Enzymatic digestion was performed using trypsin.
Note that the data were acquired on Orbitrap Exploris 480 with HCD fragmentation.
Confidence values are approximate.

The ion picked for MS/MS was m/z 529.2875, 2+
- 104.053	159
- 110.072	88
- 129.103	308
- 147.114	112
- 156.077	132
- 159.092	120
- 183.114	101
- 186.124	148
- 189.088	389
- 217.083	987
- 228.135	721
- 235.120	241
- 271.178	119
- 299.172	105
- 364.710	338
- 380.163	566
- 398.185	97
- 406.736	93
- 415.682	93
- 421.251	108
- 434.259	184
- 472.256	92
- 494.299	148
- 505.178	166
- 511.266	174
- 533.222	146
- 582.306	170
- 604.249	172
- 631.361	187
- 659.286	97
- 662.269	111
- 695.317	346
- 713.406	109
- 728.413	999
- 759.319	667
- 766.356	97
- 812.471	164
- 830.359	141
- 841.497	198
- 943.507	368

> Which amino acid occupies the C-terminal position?
The residue is lysine (K).

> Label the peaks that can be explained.
147.114 (y1), 494.299 (y4), 631.361 (y5), 728.413 (y6), 364.710 (y6++), 841.497 (y7), 421.251 (y7++), 217.083 (b2), 129.103 (y1-H2O), 189.088 (a2), 398.185 (internal-PHY), 511.266 (internal-LPHY), 582.306 (internal-PHYLA), 110.072 (imm. H)

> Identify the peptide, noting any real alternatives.
SELPHYLAK
P(correct): 0.90

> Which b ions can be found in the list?
b2.

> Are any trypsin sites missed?
None were missed.

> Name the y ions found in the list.
y1, y4, y5, y6 and y7.